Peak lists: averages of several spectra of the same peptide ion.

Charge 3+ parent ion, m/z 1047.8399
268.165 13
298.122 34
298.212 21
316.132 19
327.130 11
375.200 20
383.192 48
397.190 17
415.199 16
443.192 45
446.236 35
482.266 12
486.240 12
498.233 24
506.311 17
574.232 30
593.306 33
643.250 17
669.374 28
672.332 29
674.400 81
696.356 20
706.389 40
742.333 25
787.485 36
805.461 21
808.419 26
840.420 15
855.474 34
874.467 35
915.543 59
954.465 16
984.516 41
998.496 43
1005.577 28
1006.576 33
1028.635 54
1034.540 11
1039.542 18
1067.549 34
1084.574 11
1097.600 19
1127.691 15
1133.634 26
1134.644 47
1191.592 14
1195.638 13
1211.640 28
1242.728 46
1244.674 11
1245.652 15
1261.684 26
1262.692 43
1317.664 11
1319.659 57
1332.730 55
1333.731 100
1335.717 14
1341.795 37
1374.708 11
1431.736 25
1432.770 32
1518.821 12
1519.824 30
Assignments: 298.212 b3; 506.311 y4; 669.374 y5; 855.474 y7; 984.516 y8; 1034.540 b11; 1097.600 y9; 1211.640 y10; 1374.708 y11; 1431.736 y12
Suggested sequence: AIILGSFSGSTPN[+0.9840]DYDAGYNLESVYAFLR (fairly confident, 90%)
Modified residues: deamidation on N13; Chemical formula: C143H209N33O47; Monoisotopic mass: 3140.4979 Da; Share of listed intensity explained: 13%; Cleavages seen: 10 of 28; Protein's organism: Escherichia coli; Stretches of unproven order: A1-I3, L4-T11, P12-A17, S23-V24, A26-R29

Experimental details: Source species: Escherichia coli. Which fragmentation method? HCD.